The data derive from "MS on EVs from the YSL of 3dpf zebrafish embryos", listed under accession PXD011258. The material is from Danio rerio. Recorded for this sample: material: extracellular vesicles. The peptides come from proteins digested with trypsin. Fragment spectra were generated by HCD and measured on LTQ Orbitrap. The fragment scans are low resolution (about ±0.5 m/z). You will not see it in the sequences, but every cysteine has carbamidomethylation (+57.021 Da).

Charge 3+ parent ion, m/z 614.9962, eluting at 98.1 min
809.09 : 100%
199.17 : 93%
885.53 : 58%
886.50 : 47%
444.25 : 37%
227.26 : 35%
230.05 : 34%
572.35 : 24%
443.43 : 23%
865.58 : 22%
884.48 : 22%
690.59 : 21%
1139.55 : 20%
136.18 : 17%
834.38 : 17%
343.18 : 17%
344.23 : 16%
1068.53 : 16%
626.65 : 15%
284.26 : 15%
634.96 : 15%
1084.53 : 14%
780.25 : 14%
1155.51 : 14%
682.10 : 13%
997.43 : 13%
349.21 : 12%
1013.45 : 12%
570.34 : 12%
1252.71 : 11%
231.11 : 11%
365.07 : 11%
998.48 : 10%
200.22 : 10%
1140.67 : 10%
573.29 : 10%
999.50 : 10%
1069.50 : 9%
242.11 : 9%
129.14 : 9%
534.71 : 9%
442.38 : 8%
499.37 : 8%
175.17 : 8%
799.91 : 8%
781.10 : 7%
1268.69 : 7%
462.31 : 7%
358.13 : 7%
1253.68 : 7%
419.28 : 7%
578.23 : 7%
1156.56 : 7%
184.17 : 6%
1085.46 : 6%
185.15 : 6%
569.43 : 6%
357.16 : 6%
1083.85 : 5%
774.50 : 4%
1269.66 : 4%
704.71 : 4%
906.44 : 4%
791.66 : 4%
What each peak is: -
Candidate: none found
Precursor neutral mass: 1841.967 Da